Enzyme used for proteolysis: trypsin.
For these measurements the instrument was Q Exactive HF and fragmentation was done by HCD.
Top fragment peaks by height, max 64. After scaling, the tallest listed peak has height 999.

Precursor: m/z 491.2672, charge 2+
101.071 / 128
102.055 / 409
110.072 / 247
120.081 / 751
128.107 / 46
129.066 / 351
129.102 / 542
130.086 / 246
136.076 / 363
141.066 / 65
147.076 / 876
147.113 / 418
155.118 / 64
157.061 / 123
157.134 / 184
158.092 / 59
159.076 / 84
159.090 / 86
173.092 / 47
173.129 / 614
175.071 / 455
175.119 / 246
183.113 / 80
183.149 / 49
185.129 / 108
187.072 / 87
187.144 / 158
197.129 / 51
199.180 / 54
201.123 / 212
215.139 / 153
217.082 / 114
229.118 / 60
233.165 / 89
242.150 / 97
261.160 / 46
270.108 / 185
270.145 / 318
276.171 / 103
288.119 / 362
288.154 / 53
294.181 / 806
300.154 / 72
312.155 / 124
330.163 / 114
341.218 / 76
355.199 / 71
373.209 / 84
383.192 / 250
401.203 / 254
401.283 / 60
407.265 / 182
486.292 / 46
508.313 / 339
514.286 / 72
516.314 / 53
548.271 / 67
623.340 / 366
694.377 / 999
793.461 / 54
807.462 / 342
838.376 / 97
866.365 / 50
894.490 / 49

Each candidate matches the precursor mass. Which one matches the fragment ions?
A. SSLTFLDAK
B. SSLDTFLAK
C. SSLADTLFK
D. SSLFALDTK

C; SSLADTLFK.

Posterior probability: 0.99
Fragment matches: 120.08 -> imm(F); 129.10 -> y1-H2O+; 130.09 -> y1-NH3+; 147.08 -> a2+; 147.11 -> y1+; 157.06 -> b2-H2O+; 157.13 -> int(LA-CO); 159.08 -> int(AD-CO); 173.13 -> int(SL-CO); 175.07 -> b2+; 183.11 -> int(SL-H2O); 185.13 -> int(LA); 187.07 -> int(AD); 187.14 -> int(TL-CO); 197.13 -> int(TL-H2O); 201.12 -> int(SL); 215.14 -> int(TL); 217.08 -> int(DT); 233.17 -> int(LF-CO); 261.16 -> int(LF); 270.11 -> int(ADT-H2O); 270.15 -> b3-H2O+; 276.17 -> y2-H2O+; 288.12 -> int(ADT); 288.15 -> b3+; 294.18 -> y2+; 300.15 -> int(LAD); 312.16 -> int(DTL-H2O); 330.16 -> int(DTL); 401.20 -> int(LADT); 407.27 -> y3+; 508.31 -> y4+; 623.34 -> y5+; 694.38 -> y6+; 807.46 -> y7+; 894.49 -> y8+